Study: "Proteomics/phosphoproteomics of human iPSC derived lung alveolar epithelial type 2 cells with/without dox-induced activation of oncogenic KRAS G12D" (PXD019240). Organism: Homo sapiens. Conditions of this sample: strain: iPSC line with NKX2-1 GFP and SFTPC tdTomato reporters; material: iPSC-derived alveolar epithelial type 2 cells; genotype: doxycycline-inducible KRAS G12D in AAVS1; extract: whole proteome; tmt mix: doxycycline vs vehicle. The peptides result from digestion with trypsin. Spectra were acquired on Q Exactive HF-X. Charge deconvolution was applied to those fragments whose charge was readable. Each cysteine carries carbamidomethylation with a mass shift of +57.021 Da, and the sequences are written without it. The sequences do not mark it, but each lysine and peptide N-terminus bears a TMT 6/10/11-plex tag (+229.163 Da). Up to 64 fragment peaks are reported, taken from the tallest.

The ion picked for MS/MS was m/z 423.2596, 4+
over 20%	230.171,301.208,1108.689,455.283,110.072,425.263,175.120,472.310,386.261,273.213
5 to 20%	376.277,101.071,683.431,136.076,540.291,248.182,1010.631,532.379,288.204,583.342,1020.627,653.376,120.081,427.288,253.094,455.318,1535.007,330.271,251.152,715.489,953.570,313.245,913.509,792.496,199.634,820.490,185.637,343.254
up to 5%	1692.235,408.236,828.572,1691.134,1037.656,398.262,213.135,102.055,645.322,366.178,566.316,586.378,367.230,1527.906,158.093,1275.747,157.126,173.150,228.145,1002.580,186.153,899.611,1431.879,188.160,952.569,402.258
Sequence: APGQPKIDHLR (very strong, 99%)
Formula: C70[13C]8H130N20[15N]2O19 | Precursor mass error: +0.1 ppm | Explained intensity: 65% | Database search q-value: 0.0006 | Source protein: Mediator of RNA polymerase II transcription subunit 16 (MED16, Q9Y2X0) | Protein positions: 773-783 | Protein's organism: Homo sapiens
Explained peaks: y1 at 175.120; y2 at 288.204; y3 at 425.263; y3++ at 213.135; y4 at 540.291; y5 at 653.376; y6 at 1010.631; b1 at 301.208; b2 at 398.262; b3 at 455.283; b4 at 583.342; b6 at 1037.656; y1-NH3 at 158.093; y3-NH3 at 408.236; y9-NH3 at 1275.747; b4-NH3 at 566.316; b6-NH3 at 1020.627; a1 at 273.213; a3 at 427.288; int(HL) at 251.152; int(DH) at 253.094; int(IDH) at 366.178; int(PK) at 455.318; int(KID) at 586.378; int(PKID) at 683.431; int(PKIDH) at 820.490; Q immonium at 101.071; H immonium at 110.072; intact tag at 230.171